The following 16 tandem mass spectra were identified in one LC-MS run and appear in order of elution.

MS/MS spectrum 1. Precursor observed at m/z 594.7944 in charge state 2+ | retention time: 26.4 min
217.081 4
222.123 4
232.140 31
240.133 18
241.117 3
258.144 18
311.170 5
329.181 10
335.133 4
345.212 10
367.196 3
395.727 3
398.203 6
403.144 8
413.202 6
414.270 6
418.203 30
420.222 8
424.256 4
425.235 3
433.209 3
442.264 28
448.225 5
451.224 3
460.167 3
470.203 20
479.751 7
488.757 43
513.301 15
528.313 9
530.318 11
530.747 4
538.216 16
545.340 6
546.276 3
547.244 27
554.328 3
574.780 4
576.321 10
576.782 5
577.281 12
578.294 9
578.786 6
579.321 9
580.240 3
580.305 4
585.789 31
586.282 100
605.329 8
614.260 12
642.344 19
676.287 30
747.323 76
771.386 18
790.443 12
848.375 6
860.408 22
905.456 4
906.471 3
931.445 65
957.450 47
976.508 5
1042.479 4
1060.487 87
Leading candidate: KEAIAEEGEGR, probability 99%
Precursor error: -3.3 ppm; Explained intensity: 70%; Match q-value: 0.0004
Matched peaks: 232.14 is y2, 240.13 is b2-H2O, 241.12 is b2-NH3, 258.14 is b2, 311.17 is b3-H2O, 329.18 is b3, 414.27 is a4, 418.20 is y4, 424.26 is b4-H2O, 425.24 is b4-NH3, 442.26 is b4, 513.30 is b5, 530.75 is y10^2+, 547.24 is y5, 585.79 is precursor-H2O^2+, 586.28 is precursor-NH3^2+, 642.34 is b6, 676.29 is y6, 747.32 is y7, 771.39 is b7, 860.41 is y8, 931.45 is y9, 957.45 is b9, 1042.48 is y10-H2O, 1060.49 is y10

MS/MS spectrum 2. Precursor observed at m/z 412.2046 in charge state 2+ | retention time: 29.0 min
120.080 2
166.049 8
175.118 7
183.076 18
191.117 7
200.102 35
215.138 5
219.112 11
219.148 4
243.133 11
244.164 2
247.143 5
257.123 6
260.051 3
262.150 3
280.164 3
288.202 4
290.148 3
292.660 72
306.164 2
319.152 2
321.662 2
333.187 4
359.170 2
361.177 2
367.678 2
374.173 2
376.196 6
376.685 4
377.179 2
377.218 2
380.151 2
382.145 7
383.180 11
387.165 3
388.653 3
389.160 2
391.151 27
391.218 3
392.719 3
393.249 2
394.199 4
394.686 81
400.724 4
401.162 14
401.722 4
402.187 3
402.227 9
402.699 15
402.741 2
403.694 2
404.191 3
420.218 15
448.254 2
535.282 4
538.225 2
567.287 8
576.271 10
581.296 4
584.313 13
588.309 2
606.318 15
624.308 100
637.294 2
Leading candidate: AQGFSASR, probability 99%
Precursor error: -4.6 ppm; Explained intensity: 35%; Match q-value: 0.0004
Matched peaks: 120.08 is Imm-F, 175.12 is y1, 183.08 is b2-NH3, 200.10 is b2, 257.12 is b3, 262.15 is y2, 333.19 is y3, 367.68 is y7-H2O^2+, 376.20 is a4, 376.69 is y7^2+, 387.17 is b4-NH3, 403.69 is precursor-NH3^2+, 404.19 is b4, 420.22 is y4, 567.29 is y5, 624.31 is y6

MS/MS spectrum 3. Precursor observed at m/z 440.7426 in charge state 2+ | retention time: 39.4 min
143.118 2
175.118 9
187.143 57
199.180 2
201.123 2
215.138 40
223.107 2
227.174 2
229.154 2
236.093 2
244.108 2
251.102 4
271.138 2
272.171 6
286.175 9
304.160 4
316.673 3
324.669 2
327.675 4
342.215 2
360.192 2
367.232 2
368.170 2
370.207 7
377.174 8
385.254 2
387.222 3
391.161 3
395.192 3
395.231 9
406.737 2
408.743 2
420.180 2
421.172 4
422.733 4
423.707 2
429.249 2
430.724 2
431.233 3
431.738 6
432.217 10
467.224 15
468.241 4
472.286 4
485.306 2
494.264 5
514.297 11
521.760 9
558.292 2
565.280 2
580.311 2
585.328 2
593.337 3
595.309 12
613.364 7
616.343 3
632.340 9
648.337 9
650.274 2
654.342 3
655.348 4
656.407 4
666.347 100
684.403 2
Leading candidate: TLATSLM(ox)K, probability 85%
Precursor error: -3.3 ppm; Explained intensity: 54%; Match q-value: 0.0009
Matched peaks: 187.14 is a2, 201.12 is int. SL, 215.14 is b2, 286.18 is b3, 324.67 is y6-H2O^2+, 387.22 is b4, 408.74 is precursor-CH4SO^2+, 431.74 is precursor-H2O^2+, 494.26 is y4, 595.31 is y5, 648.34 is y6-H2O, 666.35 is y6

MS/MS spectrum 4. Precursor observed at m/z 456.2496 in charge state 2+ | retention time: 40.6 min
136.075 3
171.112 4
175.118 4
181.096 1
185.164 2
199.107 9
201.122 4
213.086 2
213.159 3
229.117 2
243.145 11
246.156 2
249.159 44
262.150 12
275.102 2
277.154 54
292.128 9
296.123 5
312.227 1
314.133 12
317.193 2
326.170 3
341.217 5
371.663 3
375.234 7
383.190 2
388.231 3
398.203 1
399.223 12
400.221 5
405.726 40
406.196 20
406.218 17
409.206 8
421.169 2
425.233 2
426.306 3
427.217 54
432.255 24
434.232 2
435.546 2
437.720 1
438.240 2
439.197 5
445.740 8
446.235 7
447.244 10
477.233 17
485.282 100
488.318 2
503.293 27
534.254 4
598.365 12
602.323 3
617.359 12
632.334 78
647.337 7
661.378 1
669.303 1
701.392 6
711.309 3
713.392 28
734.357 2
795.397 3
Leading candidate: TPDLPAAAR, probability 99%
Precursor error: -2.8 ppm; Explained intensity: 44%; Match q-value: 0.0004
Matched peaks: 171.11 is a2, 175.12 is y1, 181.10 is b2-H2O, 199.11 is b2, 201.12 is int. DL-CO, 213.09 is int. PD, 229.12 is int. DL, 243.15 is y5^2+, 246.16 is y2, 296.12 is b3-H2O, 314.13 is b3, 317.19 is y3, 326.17 is int. PDL, 388.23 is y4, 399.22 is a4, 405.73 is y8^2+, 409.21 is b4-H2O, 427.22 is b4, 447.24 is precursor-H2O^2+, 485.28 is y5, 598.37 is y6, 713.39 is y7

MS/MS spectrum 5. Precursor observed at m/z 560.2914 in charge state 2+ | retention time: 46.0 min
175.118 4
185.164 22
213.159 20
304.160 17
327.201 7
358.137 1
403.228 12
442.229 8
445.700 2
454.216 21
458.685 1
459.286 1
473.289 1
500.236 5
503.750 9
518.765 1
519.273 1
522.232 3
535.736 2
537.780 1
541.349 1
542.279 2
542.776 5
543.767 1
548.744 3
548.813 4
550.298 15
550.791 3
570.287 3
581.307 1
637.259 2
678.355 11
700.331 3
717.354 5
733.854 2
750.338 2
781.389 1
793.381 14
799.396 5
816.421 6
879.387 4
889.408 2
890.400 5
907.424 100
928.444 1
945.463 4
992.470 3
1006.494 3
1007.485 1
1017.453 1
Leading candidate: IVNDQFVER, probability 99%
Precursor error: -3.4 ppm; Explained intensity: 85%; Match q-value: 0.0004
Matched peaks: 175.12 is y1, 185.16 is a2, 213.16 is b2, 304.16 is y2, 327.20 is b3, 358.14 is int. NDQ, 403.23 is y3, 442.23 is b4, 445.70 is y7-NH3^2+, 454.22 is y7^2+, 503.75 is y8^2+, 550.30 is y4, 570.29 is b5, 678.36 is y5, 700.33 is b6-NH3, 717.35 is b6, 793.38 is y6, 799.40 is b7-NH3, 816.42 is b7, 889.41 is y7-H2O, 890.40 is y7-NH3, 907.42 is y7, 928.44 is b8-NH3, 945.46 is b8, 1006.49 is y8

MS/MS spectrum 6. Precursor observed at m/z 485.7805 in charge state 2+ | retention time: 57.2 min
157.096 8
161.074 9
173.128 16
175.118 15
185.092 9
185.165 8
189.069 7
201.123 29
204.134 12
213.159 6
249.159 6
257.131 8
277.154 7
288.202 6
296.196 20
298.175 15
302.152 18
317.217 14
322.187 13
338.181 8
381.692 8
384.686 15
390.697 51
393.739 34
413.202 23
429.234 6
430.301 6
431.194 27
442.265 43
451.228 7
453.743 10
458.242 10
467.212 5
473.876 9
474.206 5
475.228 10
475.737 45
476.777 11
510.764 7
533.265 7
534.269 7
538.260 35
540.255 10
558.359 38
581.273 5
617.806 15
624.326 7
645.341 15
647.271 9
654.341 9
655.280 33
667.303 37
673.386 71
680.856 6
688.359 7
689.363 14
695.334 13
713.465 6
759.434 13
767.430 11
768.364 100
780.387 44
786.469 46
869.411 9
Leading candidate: SPIDGAILGK, probability 99%
Precursor error: -3.1 ppm; Explained intensity: 31%; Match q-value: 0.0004
Matched peaks: 157.10 is a2, 185.09 is b2, 204.13 is y2, 298.18 is b3, 317.22 is y3, 393.74 is y8^2+, 413.20 is b4, 430.30 is y4, 442.27 is y9^2+, 476.78 is precursor-H2O^2+, 558.36 is y6, 654.34 is b7, 673.39 is y7, 767.43 is b8, 786.47 is y8

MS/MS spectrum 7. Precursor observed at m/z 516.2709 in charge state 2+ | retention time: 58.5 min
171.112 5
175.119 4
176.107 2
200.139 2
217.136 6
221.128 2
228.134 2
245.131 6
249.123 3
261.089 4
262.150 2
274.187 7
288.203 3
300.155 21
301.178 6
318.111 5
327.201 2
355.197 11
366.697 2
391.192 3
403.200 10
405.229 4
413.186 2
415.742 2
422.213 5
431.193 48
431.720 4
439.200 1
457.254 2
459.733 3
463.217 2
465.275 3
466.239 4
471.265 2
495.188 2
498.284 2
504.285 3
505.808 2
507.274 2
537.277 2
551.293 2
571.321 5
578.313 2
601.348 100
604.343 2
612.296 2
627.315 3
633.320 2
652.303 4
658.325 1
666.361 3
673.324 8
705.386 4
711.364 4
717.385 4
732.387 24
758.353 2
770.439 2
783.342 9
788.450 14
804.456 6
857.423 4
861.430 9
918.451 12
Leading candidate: IGEMPVMVR, probability 99%
Precursor error: -3.0 ppm; Explained intensity: 65%; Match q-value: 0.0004
Matched peaks: 171.11 is b2, 175.12 is y1, 261.09 is int. EM, 274.19 is y2, 300.16 is b3, 301.18 is y5^2+, 318.11 is int. GEM, 366.70 is y6^2+, 403.20 is a4, 405.23 is y3, 413.19 is b4-H2O, 422.21 is y7-H2O^2+, 431.19 is b4, 459.73 is y8^2+, 601.35 is y5, 627.32 is b6, 732.39 is y6, 758.35 is b7, 857.42 is b8, 861.43 is y7, 918.45 is y8

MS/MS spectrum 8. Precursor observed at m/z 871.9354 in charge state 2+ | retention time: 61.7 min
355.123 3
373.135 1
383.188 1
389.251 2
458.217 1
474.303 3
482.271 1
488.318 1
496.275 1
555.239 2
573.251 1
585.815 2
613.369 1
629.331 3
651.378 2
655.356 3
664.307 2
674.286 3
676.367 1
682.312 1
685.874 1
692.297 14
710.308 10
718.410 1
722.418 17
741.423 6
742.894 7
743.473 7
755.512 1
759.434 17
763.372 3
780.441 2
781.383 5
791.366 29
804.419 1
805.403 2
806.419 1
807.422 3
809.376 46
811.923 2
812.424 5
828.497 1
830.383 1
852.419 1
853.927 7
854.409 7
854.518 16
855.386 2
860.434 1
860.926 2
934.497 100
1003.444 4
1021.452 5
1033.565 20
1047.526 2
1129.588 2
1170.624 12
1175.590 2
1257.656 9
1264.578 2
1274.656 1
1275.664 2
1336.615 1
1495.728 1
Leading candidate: EENLSHVPDAYVLTR, probability 99%
Precursor error: -4.2 ppm; Explained intensity: 72%; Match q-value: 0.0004
Matched peaks: 355.12 is b3-H2O, 373.14 is b3, 383.19 is int. VPDA, 389.25 is y3, 488.32 is y4, 555.24 is b5-H2O, 573.25 is b5, 585.82 is y10^2+, 629.33 is y11^2+, 651.38 is y5, 682.31 is a6, 685.87 is y12^2+, 692.30 is b6-H2O, 710.31 is b6, 722.42 is y6, 742.89 is y13^2+, 781.38 is a7, 791.37 is b7-H2O, 807.42 is y14^2+, 809.38 is b7, 934.50 is y8, 1003.44 is b9-H2O, 1021.45 is b9, 1033.57 is y9, 1170.62 is y10, 1257.66 is y11, 1336.62 is b12-H2O

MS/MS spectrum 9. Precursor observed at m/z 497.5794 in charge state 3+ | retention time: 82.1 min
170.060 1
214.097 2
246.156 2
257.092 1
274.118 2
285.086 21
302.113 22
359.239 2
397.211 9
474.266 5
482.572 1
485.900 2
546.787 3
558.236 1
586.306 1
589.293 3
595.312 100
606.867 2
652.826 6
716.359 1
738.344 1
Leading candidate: WDPVKEFDDLAR, probability 99%
Precursor error: -2.5 ppm; Explained intensity: 84%; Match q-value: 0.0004
Matched peaks: 246.16 is y2, 274.12 is a2, 302.11 is b2, 359.24 is y3, 397.21 is y10^3+, 474.27 is y4, 546.79 is y9^2+, 558.24 is b9-NH3^2+, 586.31 is y10-H2O^2+, 589.29 is y5, 595.31 is y10^2+, 652.83 is y11^2+, 716.36 is int. PVKEFD, 738.34 is b6-NH3

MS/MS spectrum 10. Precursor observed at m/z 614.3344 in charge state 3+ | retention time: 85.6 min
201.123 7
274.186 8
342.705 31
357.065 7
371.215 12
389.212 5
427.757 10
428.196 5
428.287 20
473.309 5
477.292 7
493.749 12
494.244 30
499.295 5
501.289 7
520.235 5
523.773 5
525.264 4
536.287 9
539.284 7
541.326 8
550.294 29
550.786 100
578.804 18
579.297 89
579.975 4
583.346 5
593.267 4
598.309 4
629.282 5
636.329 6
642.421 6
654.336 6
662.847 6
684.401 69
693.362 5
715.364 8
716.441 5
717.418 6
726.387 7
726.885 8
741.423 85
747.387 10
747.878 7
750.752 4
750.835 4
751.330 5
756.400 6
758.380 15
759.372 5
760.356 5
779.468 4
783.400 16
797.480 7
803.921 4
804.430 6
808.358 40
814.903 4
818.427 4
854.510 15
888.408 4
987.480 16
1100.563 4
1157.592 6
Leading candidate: METGEIVQVIGPVVDVR, probability 90%
Precursor error: +2.7 ppm; Explained intensity: 33%; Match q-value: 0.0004
Matched peaks: 274.19 is y2, 342.71 is y6^2+, 371.22 is y7^2+, 389.21 is y3, 427.76 is y8^2+, 477.29 is y9^2+, 541.33 is y10^2+, 684.40 is y6, 741.42 is y7, 760.36 is b7, 854.51 is y8, 888.41 is b8, 987.48 is b9, 1100.56 is b10, 1157.59 is b11

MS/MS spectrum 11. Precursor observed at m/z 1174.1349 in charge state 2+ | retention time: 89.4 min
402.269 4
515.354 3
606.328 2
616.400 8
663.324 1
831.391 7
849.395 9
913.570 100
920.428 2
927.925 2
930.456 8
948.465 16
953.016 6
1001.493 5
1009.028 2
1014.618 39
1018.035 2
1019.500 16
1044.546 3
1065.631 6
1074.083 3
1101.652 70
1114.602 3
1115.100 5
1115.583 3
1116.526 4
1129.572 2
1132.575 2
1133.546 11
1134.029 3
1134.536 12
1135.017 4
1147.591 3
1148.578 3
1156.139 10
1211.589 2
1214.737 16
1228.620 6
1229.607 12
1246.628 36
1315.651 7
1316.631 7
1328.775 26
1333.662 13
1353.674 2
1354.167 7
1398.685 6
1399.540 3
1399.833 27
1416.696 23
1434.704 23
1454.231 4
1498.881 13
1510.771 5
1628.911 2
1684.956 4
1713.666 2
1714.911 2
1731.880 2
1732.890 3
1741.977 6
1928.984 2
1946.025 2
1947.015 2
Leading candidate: VTLEYGGEVANLSTPSLTIAALK, probability 99%
Precursor error: -5.5 ppm; Explained intensity: 85%; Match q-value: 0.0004
Matched peaks: 402.27 is y4, 515.35 is y5, 616.40 is y6, 663.32 is b6, 831.39 is b8-H2O, 849.40 is b8, 913.57 is y9, 930.46 is b9-H2O, 948.47 is b9, 953.02 is y19^2+, 1001.49 is b10-H2O, 1009.03 is y20-NH3^2+, 1014.62 is y10, 1019.50 is b10, 1074.08 is y21^2+, 1101.65 is y11, 1115.58 is y22-H2O^2+, 1116.53 is b11-NH3, 1133.55 is b11, 1214.74 is y12, 1228.62 is b12-H2O, 1229.61 is b12-NH3, 1246.63 is b12, 1315.65 is b13-H2O, 1316.63 is b13-NH3, 1328.78 is y13, 1333.66 is b13, 1399.83 is y14, 1416.70 is b14-H2O, 1434.70 is b14, 1498.88 is y15, 1684.96 is y17, 1731.88 is b17, 1732.89 is b17 M+1, 1741.98 is y18, 1928.98 is b19-NH3, 1946.03 is b19, 1947.02 is b19 M+1

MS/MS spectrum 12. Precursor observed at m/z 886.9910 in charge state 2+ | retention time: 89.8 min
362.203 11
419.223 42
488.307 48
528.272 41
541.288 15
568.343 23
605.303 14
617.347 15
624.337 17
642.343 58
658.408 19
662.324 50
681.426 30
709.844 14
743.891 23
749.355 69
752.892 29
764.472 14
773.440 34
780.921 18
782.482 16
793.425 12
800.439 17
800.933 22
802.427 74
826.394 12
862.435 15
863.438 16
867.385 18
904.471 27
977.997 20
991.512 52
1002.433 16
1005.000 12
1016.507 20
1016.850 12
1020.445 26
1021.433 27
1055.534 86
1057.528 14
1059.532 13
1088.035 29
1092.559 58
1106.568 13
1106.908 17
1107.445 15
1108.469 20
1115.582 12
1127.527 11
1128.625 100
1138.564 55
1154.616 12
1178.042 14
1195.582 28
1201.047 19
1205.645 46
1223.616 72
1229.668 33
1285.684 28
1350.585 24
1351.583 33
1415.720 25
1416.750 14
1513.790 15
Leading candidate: IVNQLLTSMDGIEVLK, probability 99%
Precursor error: -4.5 ppm; Explained intensity: 24%; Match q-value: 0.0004
Matched peaks: 488.31 is y4, 568.34 is b5, 658.41 is y6, 681.43 is b6, 764.47 is b7-H2O, 773.44 is y7, 780.92 is y14^2+, 782.48 is b7, 904.47 is y8, 991.51 is y9, 1092.56 is y10, 1115.58 is b10, 1205.65 is y11, 1285.68 is b12, 1513.79 is b14

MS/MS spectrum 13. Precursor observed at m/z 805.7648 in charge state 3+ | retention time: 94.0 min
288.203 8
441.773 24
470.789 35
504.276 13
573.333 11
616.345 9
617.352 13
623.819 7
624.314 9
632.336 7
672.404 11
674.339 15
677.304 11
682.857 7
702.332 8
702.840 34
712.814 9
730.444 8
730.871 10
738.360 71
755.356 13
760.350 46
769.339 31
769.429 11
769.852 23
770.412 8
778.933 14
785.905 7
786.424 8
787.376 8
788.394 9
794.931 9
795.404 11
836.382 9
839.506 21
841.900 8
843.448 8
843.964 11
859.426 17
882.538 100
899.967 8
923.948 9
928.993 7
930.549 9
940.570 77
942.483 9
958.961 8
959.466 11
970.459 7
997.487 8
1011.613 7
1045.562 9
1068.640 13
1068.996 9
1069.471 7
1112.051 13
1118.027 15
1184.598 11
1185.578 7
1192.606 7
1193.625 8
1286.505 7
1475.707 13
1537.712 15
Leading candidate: AFLVENGQPVEYGAPLIEIDLK, probability 90%
Precursor error: -0.3 ppm; Explained intensity: 24%; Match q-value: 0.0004
Matched peaks: 470.79 is y8^2+, 616.35 is y11^2+, 617.35 is y5, 674.34 is b6, 730.44 is y6, 770.41 is y14-NH3^2+, 778.93 is y14^2+, 859.43 is b8, 940.57 is y8, 1011.61 is y9, 1068.64 is y10, 1184.60 is b11, 1475.71 is b14

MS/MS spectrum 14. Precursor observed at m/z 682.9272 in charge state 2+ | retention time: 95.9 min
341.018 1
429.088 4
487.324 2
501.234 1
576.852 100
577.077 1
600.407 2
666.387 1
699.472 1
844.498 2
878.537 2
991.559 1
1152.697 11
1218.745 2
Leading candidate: LVPDQLVLNLIK, probability 90%
Precursor error: -3.0 ppm; Explained intensity: 93%; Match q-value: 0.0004
Matched peaks: 487.32 is y4, 576.85 is y10^2+, 600.41 is y5, 666.39 is b6, 699.47 is y6, 878.54 is b8, 1152.70 is y10, 1218.75 is b11

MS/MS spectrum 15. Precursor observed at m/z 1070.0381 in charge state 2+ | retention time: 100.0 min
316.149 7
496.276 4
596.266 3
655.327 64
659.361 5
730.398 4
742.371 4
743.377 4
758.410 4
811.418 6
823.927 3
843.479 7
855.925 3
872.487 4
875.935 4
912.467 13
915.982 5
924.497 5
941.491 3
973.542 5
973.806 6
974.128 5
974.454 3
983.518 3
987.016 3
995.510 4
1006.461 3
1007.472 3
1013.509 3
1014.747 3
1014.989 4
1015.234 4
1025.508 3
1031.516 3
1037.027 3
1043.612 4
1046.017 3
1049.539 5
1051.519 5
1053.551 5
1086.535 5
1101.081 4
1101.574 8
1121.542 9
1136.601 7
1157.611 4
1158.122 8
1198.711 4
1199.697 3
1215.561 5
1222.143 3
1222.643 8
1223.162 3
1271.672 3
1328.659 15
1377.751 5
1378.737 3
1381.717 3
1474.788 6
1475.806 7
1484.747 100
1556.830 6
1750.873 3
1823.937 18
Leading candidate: ARPFDLEAWEIGVPEIPEA, probability 90%
Precursor error: -3.2 ppm; Explained intensity: 52%; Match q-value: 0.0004
Matched peaks: 316.15 is y3, 655.33 is y6, 811.42 is y8, 855.93 is b15^2+, 912.47 is b16^2+, 924.50 is y9, 1025.51 is b18^2+, 1053.55 is y10, 1086.54 is b9, 1328.66 is b11, 1484.75 is b13, 1823.94 is b16

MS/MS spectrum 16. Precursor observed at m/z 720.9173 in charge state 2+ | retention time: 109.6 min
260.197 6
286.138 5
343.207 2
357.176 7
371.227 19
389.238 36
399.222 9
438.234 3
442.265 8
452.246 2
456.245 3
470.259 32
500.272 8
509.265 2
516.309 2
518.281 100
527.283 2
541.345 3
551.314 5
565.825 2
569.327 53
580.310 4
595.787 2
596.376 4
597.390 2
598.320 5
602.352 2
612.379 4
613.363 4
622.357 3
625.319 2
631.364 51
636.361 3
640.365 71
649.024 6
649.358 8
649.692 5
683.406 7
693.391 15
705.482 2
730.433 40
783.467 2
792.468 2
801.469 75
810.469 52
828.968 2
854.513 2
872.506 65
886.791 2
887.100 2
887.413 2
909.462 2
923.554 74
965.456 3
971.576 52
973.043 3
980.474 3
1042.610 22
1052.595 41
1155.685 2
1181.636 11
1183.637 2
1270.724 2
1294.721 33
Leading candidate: GIDLAVAAVIEELK, probability 99%
Precursor error: -2.4 ppm; Explained intensity: 90%; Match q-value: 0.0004
Matched peaks: 260.20 is y2, 286.14 is b3, 371.23 is y3-H2O, 389.24 is y3, 399.22 is b4, 442.27 is a5, 452.25 is b5-H2O, 470.26 is b5, 500.27 is y4-H2O, 518.28 is y4, 551.31 is b6-H2O, 569.33 is b6, 622.36 is b7-H2O, 631.36 is y5, 640.37 is b7, 683.41 is y13-H2O^2+, 693.39 is b8-H2O, 730.43 is y6, 801.47 is y7, 810.47 is b9, 872.51 is y8, 923.55 is b10, 971.58 is y9, 1042.61 is y10, 1052.60 is b11, 1155.69 is y11, 1181.64 is b12, 1270.72 is y12, 1294.72 is b13

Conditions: The peptides result from digestion with trypsin. The spectra come from LTQ Orbitrap Velos, and fragmentation was by CID.